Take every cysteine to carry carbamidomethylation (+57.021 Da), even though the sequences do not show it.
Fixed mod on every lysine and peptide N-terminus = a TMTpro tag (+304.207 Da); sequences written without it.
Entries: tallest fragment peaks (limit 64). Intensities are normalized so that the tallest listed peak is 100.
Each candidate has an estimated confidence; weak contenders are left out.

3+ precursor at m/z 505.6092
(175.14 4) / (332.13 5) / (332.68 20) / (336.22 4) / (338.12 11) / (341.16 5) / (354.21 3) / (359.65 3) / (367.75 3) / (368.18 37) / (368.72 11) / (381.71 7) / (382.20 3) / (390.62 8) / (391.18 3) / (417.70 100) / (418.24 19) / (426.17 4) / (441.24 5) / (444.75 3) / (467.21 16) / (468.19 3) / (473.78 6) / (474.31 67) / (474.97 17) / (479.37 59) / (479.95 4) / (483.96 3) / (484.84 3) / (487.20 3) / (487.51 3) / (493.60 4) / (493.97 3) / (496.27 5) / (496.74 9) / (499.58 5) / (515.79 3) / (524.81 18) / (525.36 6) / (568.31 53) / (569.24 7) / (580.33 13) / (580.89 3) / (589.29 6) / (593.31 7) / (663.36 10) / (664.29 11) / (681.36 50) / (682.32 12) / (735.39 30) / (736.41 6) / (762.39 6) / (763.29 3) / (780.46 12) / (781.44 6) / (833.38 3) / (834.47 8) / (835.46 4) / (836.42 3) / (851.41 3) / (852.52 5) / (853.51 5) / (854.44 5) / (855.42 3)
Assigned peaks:
m/z 175.14: y(1)+ +R
m/z 338.12: y(2)+ +Y
m/z 467.21: y(3)+ +E
m/z 568.31: y(4)+ +T
m/z 681.36: y(5)+ +L
m/z 341.16: y(5)++
m/z 780.46: y(6)+ +V
m/z 851.41: y(7)+ +A
m/z 479.37: b(2)+ +SS
m/z 593.31: b(3)+ +N
m/z 735.39: b(5)+ +AA
m/z 368.18: b(5)++
m/z 834.47: b(6)+ +V
m/z 417.70: b(6)++
m/z 474.31: b(7)++ +L
m/z 524.81: b(8)++ +T
m/z 589.29: b(9)++ +E
m/z 663.36: y(5)-H2O+
m/z 580.33: b(9)-H2O++
m/z 664.29: b(4)+ or y(5)-NH3+
m/z 468.19: y(3)+ iso1
m/z 569.24: y(4)+ iso1
m/z 682.32: y(5)+ iso1
m/z 736.41: b(5)+ iso1
m/z 781.44: y(6)+ iso1
m/z 835.46: b(6)+ iso1
Proposed peptide: SSNAAVLTEYR
Match confidence: near certain, 99%
Competing matches: none
Formula: C59[13C]7H108N16[15N]2O22
Intensity explained: 73%
Bond coverage: 9 of 10
Protein: Large ribosomal subunit protein uL10 (rplJ, A0ABY3WEV8)
Protein's organism: Streptomyces formicae

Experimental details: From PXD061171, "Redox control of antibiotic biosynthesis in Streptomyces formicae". The sample analysed here came from Streptomyces formicae. The sample: material: whole-cell biomass; medium: SFM agar; time: 5 days growth. Digest: trypsin. The fragmentation method was CID, and the measurements were made on Orbitrap Eclipse. Fragments were measured at unit resolution, so match them within 0.5 m/z.